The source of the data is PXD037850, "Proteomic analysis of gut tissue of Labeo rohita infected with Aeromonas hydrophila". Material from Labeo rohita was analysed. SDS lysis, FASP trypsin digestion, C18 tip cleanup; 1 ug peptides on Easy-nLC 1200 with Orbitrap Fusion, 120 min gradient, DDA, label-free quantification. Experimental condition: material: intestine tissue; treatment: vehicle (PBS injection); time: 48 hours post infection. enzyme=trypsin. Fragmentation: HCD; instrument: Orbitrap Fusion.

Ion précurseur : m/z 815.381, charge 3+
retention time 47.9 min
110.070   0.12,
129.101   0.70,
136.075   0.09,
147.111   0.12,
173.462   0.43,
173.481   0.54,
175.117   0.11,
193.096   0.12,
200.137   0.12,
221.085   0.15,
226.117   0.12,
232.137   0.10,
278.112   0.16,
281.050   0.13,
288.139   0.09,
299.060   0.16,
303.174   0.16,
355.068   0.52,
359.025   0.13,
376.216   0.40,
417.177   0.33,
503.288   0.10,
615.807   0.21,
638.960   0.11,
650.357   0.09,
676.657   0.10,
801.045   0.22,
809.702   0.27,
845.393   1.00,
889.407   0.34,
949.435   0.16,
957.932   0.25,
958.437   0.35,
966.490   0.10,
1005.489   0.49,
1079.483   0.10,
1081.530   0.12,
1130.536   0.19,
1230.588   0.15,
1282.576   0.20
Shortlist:
1. [+43.0058]-LMELHGEGGTSSGTAKPAEGDTGAK [35%]
2. another sequence or form [65%]
Labelled peaks: imm. H at 110.070, a1 at 129.101, y1 at 147.111, y2-H2O at 200.137, b2 at 288.139, y4 at 376.216, b3 at 417.177, y22^3 at 676.657, precursor-NH3^3 at 809.702, y9 at 845.393, y20^2 at 889.407, y21^2 at 957.932, y21^2 iso1 at 958.437